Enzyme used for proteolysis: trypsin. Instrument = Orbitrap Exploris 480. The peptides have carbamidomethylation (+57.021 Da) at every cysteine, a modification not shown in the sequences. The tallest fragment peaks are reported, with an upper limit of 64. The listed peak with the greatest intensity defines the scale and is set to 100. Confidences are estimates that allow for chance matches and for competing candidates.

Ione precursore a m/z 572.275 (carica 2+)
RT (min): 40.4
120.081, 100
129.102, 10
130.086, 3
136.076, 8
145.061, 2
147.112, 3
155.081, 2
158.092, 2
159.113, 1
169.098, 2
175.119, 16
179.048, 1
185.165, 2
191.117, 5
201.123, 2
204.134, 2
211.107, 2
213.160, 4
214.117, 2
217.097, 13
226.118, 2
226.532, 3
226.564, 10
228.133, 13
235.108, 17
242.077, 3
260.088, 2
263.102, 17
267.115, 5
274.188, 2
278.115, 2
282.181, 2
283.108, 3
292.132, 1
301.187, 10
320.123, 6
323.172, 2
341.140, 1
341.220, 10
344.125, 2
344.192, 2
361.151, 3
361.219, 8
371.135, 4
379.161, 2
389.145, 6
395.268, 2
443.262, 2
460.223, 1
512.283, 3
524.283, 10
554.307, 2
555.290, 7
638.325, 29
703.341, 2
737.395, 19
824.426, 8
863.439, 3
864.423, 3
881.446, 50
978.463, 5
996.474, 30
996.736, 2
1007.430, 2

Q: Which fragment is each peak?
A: immonium F = 120.081, y8 = 881.446, y9 = 996.474, y5 = 638.325, y6 = 737.395, a2 = 235.108, b2 = 263.102, y1 = 175.119, y4 = 524.283, immonium Y = 136.076, y7 = 824.426, y3 = 361.219, b3 = 320.123, b4-H2O = 389.145, y9-H2O = 978.463, DGS-H2O internal = 242.077, y8-NH3 = 864.423, y8-H2O = 863.439, y1-NH3 = 158.092, y2 = 274.188, DGS internal = 260.088, VN internal = 214.117, NY internal = 278.115, GS internal = 145.061, y3-NH3 = 344.192, a3 = 292.132

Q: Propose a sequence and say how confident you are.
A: FDGSVNYSVR
Certainty: confident, 99%
Competing matches: none close

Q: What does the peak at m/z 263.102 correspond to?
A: That's b2 at m/z 263.102, in other words the first 2 residues (FD), charge 1+.

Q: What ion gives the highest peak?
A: That's immonium F at m/z 120.081, in other words the immonium ion of phenylalanine.